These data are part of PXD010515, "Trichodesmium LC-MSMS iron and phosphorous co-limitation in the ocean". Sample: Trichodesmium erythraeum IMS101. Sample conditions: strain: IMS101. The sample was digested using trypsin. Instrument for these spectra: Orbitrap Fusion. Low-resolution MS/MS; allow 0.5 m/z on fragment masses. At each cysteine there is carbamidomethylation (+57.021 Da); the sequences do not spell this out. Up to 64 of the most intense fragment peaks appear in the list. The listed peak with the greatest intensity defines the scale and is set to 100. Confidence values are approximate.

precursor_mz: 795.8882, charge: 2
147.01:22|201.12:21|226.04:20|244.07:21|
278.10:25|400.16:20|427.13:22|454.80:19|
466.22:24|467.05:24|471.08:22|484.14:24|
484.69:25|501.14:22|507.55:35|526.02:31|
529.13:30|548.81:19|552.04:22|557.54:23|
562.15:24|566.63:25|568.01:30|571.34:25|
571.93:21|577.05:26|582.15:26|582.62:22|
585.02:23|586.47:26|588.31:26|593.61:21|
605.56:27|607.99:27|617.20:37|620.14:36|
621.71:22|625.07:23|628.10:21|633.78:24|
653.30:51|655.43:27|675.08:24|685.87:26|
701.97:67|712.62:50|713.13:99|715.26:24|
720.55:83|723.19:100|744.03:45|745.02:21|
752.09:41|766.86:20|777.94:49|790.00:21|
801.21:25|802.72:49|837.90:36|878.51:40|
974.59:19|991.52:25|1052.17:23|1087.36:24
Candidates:
* ENIDKDDQELLMK, confident
Modified residues: none; Chemical formula: C66H111N17O26S; Calculated mass: 1589.7607 Da; Matched intensity: 10%; Backbone bonds with an ion: 6 of 12; From protein: DUF4351 domain-containing protein (Tery_3289, Q10ZC5); Protein's organism: Trichodesmium erythraeum; Neutral mass: 1589.762 Da
Annotated peaks: 147.01 = y1, 226.04 = b2-H2O, 244.07 = b2, 278.10 = y2, 582.15 = b5-H2O, 715.26 = b6, 991.52 = y8, 1087.36 = b9